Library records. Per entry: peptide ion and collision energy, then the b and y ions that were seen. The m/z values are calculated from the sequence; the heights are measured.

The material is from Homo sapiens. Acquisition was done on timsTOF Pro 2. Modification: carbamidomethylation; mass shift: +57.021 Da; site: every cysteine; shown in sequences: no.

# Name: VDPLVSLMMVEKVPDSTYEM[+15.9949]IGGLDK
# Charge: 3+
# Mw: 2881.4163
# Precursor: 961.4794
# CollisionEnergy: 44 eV
m/z & intensidad & asignación \\
312.155 & 0.81 & b3 \\
425.239 & 0.42 & b4 \\
489.267 & 0.74 & y5 \\
524.308 & 0.95 & b5 \\
611.340 & 0.73 & b6 \\
721.329 & 0.74 & y13++ \\
724.424 & 0.66 & b7 \\
749.386 & 1.00 & y7 \\
834.911 & 0.84 & y15++ \\
948.967 & 0.28 & y17++ \\
986.505 & 0.43 & b9 \\
1014.487 & 0.73 & y18++ \\
1041.492 & 0.40 & y9 \\
1067.526 & 0.67 & b19++ \\
1136.549 & 0.61 & y20++ \\
1180.065 & 0.74 & y21++ \\
1214.616 & 0.29 & b11 \\
1229.572 & 0.77 & y11 \\
1286.141 & 0.27 & y23++ \\
1342.711 & 0.71 & b12 \\
1344.599 & 0.50 & y12 \\
1441.651 & 0.32 & y13 \\
END

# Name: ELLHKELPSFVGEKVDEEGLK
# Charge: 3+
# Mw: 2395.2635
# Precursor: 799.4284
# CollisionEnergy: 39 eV
m/z & intensidad & asignación \\
446.261 & 0.69 & y4 \\
493.277 & 0.67 & b4 \\
552.283 & 0.63 & y10++ \\
575.304 & 0.56 & y5 \\
601.817 & 0.56 & y11++ \\
621.372 & 0.42 & b5 \\
675.351 & 1.00 & y12++ \\
675.874 & 0.88 & b12++ \\
690.330 & 0.35 & y6 \\
740.396 & 0.47 & b13++ \\
750.414 & 0.45 & b6 \\
767.393 & 0.60 & y14++ \\
789.399 & 0.14 & y7 \\
804.443 & 0.76 & b14++ \\
863.499 & 0.36 & b7 \\
888.457 & 0.53 & y16++ \\
917.494 & 0.40 & y8 \\
952.504 & 0.46 & y17++ \\
1021.034 & 0.71 & y18++ \\
1040.533 & 0.60 & b18++ \\
1103.558 & 0.55 & y10 \\
1125.586 & 0.42 & b20++ \\
1194.652 & 0.13 & b10 \\
1202.626 & 0.22 & y11 \\
1293.720 & 0.10 & b11 \\
1533.780 & 0.22 & y14 \\
END

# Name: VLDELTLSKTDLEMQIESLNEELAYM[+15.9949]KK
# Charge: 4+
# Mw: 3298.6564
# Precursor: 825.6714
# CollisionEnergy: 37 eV
m/z & intensidad & asignación \\
457.229 & 0.45 & b4 \\
570.313 & 0.33 & b5 \\
585.307 & 0.10 & y4 \\
671.340 & 0.68 & y11++ \\
671.361 & 0.67 & b6 \\
735.861 & 0.59 & y12++ \\
784.445 & 0.63 & b7 \\
792.403 & 0.71 & y13++ \\
856.432 & 0.34 & y14++ \\
871.477 & 0.15 & b8 \\
921.952 & 0.64 & y15++ \\
1100.529 & 1.00 & y18++ \\
1141.556 & 0.37 & y9 \\
1151.053 & 0.92 & y19++ \\
1315.159 & 0.98 & y22++ \\
1457.773 & 0.25 & b13 \\
END

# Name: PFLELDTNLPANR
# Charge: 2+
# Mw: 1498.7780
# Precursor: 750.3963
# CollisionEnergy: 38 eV
m/z & intensidad & asignación \\
245.128 & 0.56 & b2 \\
358.213 & 0.25 & b3 \\
457.252 & 1.00 & y4 \\
487.255 & 0.93 & b4 \\
570.336 & 0.61 & y5 \\
600.339 & 0.99 & b5 \\
684.379 & 0.55 & y6 \\
715.366 & 0.18 & b6 \\
785.426 & 0.89 & y7 \\
816.414 & 0.36 & b7 \\
900.453 & 0.80 & y8 \\
930.457 & 0.30 & b8 \\
1013.537 & 0.75 & y9 \\
1043.541 & 0.39 & b9 \\
1142.580 & 0.41 & y10 \\
1211.631 & 0.25 & b11 \\
1255.664 & 0.40 & y11 \\
1402.733 & 0.12 & y12 \\
END